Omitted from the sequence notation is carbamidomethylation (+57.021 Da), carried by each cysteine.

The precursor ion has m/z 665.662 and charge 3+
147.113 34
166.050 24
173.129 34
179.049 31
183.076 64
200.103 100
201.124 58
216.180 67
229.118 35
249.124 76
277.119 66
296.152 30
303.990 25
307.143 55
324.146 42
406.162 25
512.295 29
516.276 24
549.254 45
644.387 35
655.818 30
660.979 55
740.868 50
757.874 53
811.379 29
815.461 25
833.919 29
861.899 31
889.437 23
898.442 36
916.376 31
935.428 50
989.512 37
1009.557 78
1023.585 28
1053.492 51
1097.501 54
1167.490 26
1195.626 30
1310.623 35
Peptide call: AQESVGIYEVTHQFVKC
Estimated confidence: 0.90
Molecular formula: C88H135N23O28S
Monoisotopic mass: 1993.9568 Da
Intensity explained: 27%
Source protein: CXXC motif containing zinc binding protein (CZIB, Q32P66)
Position in protein: 144-160
Peak assignments: y1 (179.049), b2-NH3 (183.076), b2 (200.103), y2 (307.143), y10 2+ (655.818), y12 2+ (740.868), y14 2+ (833.919), y15-H2O 2+ (889.437), y15 2+ (898.442), y10 (1310.623)

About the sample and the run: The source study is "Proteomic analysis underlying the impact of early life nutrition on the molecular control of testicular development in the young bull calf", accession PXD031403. Organism: Bos taurus. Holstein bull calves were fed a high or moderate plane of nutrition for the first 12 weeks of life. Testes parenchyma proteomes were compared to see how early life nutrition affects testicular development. The sample: material: testes parenchyma. Cleavage enzyme: trypsin. The mass spectrometer used was Q Exactive, with HCD as the fragmentation method.